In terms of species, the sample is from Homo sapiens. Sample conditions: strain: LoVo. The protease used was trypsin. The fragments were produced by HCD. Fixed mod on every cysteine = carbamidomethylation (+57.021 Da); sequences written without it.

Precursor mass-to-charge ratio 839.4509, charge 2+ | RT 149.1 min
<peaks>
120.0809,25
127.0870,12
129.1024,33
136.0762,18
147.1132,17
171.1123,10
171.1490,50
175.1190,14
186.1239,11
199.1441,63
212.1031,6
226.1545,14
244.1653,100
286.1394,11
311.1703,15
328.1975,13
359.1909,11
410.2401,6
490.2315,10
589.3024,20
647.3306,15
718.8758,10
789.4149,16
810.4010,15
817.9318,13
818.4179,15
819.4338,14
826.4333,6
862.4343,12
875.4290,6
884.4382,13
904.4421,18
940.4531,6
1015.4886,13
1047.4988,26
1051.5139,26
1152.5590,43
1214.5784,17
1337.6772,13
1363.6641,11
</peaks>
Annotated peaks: y1 +K 147.1132, y2 +P 244.1653, y3 +D 359.1909, y4 +M 490.2315, y5 +V 589.3024, y7 +SI 789.4149, y8 +D 904.4421, y9 +F 1051.5139, y10 +T 1152.5590, y12 +GK 1337.6772, y13++ +V 718.8758, y1-H2O 129.1024, y2-H2O 226.1545, internal VV-CO 171.1490, internal GK 186.1239, internal VV 199.1441, imm F 120.0809
Sequence: [Carbamyl]-VVVGKTFDSIVMDPK (prob. 0.99)
PTMs: carbamylation on the N-terminus; Elemental formula: C75H124N18O23S; Theoretical neutral mass: 1676.8807 Da; Share of listed intensity explained: 63%; Cleavages seen: 11 of 14; Taxon: Homo sapiens; Observed mass: 1676.887 Da